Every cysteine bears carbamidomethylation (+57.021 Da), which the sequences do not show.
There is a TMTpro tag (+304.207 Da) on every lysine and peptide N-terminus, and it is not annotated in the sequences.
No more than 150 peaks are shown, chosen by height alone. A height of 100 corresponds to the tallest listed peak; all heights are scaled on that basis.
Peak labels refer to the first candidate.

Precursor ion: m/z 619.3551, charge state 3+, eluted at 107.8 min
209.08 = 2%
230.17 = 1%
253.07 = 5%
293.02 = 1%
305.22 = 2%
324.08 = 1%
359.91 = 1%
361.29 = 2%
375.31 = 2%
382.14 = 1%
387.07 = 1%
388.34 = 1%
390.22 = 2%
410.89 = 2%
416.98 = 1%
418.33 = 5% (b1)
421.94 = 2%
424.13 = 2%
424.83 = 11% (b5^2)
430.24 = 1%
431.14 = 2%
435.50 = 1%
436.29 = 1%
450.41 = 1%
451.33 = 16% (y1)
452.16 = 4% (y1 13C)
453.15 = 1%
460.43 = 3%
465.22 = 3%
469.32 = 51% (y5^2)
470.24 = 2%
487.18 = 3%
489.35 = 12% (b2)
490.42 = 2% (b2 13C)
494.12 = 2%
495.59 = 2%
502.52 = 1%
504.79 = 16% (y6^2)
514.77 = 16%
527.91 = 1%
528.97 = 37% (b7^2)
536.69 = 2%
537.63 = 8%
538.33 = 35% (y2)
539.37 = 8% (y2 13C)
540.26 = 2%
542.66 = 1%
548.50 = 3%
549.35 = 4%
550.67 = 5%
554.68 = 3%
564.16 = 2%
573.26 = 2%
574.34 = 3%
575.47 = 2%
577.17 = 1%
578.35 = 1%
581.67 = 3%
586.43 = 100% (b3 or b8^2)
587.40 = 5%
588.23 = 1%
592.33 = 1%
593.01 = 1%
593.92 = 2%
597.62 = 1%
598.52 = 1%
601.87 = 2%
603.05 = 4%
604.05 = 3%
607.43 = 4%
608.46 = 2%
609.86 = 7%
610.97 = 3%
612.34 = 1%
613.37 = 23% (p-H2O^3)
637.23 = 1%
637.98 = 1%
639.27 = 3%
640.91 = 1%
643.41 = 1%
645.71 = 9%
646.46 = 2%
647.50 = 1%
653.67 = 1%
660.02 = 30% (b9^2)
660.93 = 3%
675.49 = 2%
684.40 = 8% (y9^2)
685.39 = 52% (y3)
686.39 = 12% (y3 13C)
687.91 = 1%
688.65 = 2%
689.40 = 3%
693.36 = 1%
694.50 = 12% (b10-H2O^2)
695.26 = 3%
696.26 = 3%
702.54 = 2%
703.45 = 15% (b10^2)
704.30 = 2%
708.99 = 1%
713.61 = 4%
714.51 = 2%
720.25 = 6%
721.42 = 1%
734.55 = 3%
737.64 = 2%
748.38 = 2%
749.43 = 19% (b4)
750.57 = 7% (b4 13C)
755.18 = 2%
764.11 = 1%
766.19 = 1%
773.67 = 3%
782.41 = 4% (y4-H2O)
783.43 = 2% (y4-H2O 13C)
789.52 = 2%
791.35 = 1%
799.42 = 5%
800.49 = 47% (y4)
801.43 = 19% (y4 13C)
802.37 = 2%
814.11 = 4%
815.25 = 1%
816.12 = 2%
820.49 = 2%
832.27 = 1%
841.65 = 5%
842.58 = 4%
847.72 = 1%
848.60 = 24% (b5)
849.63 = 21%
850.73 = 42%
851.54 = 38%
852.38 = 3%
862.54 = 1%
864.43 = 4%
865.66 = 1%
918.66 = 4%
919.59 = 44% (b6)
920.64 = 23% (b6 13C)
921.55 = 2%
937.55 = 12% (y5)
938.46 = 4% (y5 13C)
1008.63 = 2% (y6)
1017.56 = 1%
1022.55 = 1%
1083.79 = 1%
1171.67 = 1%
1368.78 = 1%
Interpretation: IAPYVAHN(deam)FSK
Est. probability: 95%
Next best: n/a
Chemical formula: C75[13C]14H136N16[15N]4O22
Theoretical neutral mass: 1855.0489 Da
Intensity explained: 64%
Cleavages seen: 9 of 10
Species: Homo sapiens
Order taken from the database: P3-Y4

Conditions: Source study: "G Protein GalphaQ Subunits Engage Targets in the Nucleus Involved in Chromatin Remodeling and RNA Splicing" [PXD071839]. Organism(s): Homo sapiens. Experimental condition: strain: HEK293A; material: cells; extract: streptavidin pulldown of biotinylated proteins; multiplexed conditions: Galphaq(Q209L)-TurboID, Galphaq(wild type)-TurboID, TurboID-CaaX control. Proteins were digested with trypsin. Spectra from Orbitrap Fusion, fragmentation method CID. Fragment m/z values are accurate only to about 0.5.